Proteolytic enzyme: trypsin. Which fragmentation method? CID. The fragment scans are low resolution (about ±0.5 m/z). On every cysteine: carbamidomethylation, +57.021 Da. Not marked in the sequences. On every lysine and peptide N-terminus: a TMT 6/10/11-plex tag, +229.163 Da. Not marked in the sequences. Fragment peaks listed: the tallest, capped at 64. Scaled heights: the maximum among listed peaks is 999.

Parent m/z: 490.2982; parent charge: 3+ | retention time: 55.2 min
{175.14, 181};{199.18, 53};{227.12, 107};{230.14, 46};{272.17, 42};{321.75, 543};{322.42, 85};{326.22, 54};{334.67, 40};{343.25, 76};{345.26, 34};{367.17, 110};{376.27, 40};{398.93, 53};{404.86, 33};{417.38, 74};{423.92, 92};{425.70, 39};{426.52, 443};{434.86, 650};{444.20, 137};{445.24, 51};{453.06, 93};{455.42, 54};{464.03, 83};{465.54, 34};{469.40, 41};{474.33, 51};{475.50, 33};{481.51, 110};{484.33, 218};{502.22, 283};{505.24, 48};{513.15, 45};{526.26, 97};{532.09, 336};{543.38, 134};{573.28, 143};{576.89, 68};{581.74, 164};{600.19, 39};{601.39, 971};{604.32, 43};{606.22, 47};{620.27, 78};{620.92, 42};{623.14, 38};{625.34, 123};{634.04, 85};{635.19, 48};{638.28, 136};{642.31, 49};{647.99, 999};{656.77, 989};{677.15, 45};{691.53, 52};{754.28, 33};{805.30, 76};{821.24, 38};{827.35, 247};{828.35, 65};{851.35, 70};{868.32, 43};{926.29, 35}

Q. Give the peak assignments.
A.
m/z 175.14: y1
m/z 321.75: y5^2
m/z 434.86: y7^2
m/z 444.20: y3
m/z 464.03: b8^2
m/z 502.22: b4
m/z 526.26: y4-17
m/z 543.38: y4
m/z 573.28: a5
m/z 576.89: y11^2
m/z 601.39: b5
m/z 625.34: y5-17
m/z 642.31: y5
m/z 647.99: b11^2
m/z 827.35: b7
m/z 828.35: b7 isotope

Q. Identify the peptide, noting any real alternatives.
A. SGAGVPEVVLRR (confident, 99%)

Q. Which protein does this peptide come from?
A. Nicastrin (Ncstn, P57716), residues 403 to 414.

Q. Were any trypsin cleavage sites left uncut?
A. 1 altogether: after R11.